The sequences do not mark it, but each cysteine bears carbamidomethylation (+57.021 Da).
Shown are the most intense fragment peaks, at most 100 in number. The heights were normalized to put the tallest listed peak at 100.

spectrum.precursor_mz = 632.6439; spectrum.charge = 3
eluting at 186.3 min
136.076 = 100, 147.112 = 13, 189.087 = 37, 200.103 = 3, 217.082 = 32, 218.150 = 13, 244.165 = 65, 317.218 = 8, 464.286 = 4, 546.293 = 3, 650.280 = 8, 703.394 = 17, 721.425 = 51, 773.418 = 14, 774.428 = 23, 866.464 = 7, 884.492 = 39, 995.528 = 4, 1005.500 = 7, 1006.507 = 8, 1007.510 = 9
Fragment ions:
y1: 147.112
y2: 218.150
y3: 317.218
y4: 464.286
y7: 721.425
y8: 884.492
b2: 217.082
b7: 650.280
y9-NH3: 995.528
a2: 189.087
internal AQ: 200.103
immonium Y: 136.076
Assignment: SEFGGTAYAQYGSLFVAK (confidence 0.90)
Modifications: none | Molecular formula: C88H126N20O27 | Calculated mass: 1894.9101 Da | Precursor mass error: -0.1 ppm | Explained intensity: 67% | Bond coverage: 8 of 17 | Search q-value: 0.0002 | Organism: Pseudomonas putida

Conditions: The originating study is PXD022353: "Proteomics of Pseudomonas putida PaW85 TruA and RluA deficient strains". The sample under study is from Pseudomonas putida KT2440. The sample: strain: PaW85 (KT2440 isogenic); material: whole cells; genotype: truA deletion; medium: M9 glucose + casamino acids; time: mid-log phase. The proteins had been digested by trypsin. What were the spectra measured on? LTQ Orbitrap XL.